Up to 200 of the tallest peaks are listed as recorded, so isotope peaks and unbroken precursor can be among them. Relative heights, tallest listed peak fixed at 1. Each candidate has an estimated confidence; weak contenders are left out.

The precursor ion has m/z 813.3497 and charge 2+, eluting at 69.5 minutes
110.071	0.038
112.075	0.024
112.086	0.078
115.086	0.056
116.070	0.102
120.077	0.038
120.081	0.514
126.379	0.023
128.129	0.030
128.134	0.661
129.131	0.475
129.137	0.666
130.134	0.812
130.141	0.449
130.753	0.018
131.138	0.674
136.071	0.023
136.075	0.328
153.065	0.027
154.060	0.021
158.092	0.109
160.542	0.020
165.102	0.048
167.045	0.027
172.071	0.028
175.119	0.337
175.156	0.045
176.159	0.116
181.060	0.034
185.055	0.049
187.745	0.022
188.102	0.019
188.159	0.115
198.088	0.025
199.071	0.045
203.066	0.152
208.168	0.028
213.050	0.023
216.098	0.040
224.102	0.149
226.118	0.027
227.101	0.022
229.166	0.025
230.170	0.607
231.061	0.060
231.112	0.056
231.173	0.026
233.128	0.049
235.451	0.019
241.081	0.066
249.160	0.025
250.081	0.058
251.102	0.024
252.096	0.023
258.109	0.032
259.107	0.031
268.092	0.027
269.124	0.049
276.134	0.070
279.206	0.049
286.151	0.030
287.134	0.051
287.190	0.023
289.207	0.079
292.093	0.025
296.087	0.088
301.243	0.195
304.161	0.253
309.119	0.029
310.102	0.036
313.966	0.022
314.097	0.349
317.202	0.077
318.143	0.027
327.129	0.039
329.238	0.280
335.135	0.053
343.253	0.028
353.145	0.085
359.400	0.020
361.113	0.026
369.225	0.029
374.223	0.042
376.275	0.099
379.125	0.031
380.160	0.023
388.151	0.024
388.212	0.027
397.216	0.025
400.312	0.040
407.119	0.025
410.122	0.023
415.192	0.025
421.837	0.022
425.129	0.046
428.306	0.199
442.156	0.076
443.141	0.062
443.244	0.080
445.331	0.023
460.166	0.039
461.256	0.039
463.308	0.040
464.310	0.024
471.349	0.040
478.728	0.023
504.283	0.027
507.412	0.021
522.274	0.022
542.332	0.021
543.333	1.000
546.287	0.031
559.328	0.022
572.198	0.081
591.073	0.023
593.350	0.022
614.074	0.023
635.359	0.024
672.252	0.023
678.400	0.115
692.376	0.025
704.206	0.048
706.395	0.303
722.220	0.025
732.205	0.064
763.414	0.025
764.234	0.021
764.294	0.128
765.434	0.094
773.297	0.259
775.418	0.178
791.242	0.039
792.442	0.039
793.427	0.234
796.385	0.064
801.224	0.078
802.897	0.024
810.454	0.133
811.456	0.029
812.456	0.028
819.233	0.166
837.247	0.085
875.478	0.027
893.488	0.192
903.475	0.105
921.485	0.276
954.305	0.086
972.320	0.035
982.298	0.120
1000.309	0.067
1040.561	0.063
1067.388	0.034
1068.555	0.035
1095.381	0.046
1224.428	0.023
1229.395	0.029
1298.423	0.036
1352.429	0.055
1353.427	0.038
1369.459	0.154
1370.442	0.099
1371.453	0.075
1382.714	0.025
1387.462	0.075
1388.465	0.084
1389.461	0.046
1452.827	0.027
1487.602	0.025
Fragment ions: b_1 +(tmt)-V 329.238; b_2 +V 428.306; b_3 +D 543.333; b_4 +Y 706.395; b_5 +S 793.427; b_6 +Q 921.485; b_7 +F 1068.555; y_2-H3PO4 203.066; y_4-H3PO4 460.166; b_5-H2O 775.418; b_6-H2O 903.475; a_1 301.243; a_2 400.312; a_4 678.400; a_5 765.434; a_6 893.488; a_7 1040.561; imm F 120.081; imm Y 136.075; tag ion 230.170; tag reporter 128.129; tag reporter 128.134; tag reporter 129.131; tag reporter 129.137; tag reporter 130.134; tag reporter 130.141; tag reporter 131.138; tag ion 13C 231.173
Interpretation: (tmt)-VVDYSQFQES(ph)D (firm)
Molecular formula: C65[13C]4H102N14[15N]O28P | Mass error: -0.8 ppm | Bond coverage: 7 of 10 | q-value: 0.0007 | From protein: Nuclear ubiquitous casein and cyclin-dependent kinase substrate 1 (NUCKS1, Q9H1E3) | Residues: 10-20 | Taxon: Homo sapiens

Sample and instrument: In terms of species, the sample is from Homo sapiens. Sample details: material: biliary tract cancer cells; strain: KKU-055; time: 30 min; extract: Fe(III)-IMAC phosphopeptide enrichment. The enzyme used for digestion was trypsin. What were the spectra measured on? Q Exactive.